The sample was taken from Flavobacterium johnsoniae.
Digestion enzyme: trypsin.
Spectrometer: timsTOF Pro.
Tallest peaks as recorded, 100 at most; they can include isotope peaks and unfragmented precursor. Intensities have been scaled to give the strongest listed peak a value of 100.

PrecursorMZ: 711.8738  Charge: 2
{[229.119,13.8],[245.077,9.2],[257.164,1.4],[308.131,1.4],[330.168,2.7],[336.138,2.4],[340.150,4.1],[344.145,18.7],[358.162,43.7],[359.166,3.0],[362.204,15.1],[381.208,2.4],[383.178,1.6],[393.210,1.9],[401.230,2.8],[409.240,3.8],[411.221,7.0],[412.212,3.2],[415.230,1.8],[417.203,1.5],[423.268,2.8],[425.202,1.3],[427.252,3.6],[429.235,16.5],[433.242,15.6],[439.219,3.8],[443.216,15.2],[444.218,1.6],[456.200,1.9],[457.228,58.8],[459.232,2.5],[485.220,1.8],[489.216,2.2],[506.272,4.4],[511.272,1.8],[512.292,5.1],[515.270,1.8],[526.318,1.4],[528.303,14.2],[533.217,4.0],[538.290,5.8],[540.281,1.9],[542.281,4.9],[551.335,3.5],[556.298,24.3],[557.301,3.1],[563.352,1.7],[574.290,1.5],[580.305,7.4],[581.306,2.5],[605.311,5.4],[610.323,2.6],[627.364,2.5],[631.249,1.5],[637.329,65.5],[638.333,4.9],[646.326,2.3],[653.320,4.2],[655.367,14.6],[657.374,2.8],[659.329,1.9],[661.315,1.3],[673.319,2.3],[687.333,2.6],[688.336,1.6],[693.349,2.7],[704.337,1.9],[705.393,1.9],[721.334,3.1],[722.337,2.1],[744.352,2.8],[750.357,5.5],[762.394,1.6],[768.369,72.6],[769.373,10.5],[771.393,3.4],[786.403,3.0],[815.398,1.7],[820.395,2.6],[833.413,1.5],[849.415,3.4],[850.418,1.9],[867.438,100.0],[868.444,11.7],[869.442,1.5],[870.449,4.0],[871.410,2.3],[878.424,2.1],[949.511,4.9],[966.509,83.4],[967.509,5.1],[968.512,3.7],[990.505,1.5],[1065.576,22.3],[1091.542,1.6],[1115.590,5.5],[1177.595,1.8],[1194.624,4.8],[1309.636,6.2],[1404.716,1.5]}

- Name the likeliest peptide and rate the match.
  LDEVVVMGFASQK, 0.99

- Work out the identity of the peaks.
  y3+ at 362.204, y4+ at 433.242, y5+ at 580.305, y6+ at 637.329, y7+ at 768.369, y8+ at 867.438, y9+ at 966.509, y10+ at 1065.576, y11+ at 1194.624, y12+ at 1309.636, b2+ at 229.119, b3+ at 358.162, b4+ at 457.228, b5+ at 556.298, b6+ at 655.367, b7+ at 786.403, b9+ at 990.505, y4-H2O+ at 415.230, y7-H2O+ at 750.357, y8-H2O+ at 849.415, y11-NH3+ at 1177.595, y12-H2O++ at 646.326, b3-H2O+ at 340.150, b4-H2O+ at 439.219, b5-H2O+ at 538.290, a3+ at 330.168, a4+ at 429.235, a5+ at 528.303, DE internal at 245.077, MGF internal at 336.138, DEV internal at 344.145, EVVV internal at 427.252, DEVV internal at 443.216, b3+ M+1 at 359.166, DEVV internal M+1 at 444.218, b5+ M+1 at 557.301, y5+ M+1 at 581.306, y6+ M+1 at 638.333, y7+ M+1 at 769.373, y8-H2O+ M+1 at 850.418, y8+ M+1 at 868.444, y8+ M+2 at 869.442, y9+ M+1 at 967.509, y9+ M+2 at 968.512

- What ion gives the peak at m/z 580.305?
  The ion y5+ gives the peak at m/z 580.305; it corresponds to the last 5 residues (FASQK), charge 1+.

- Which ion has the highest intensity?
  At m/z 867.438 the ion is y8+, which denotes the last 8 residues (VMGFASQK), charge 1+.

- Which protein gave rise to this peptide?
  SusC-like TonB-dependent receptor (Fjoh_4814, A5FAF5), residues 100 to 112.

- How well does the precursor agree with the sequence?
  The theoretical m/z is 711.8685, which gives an error of +7.4 ppm.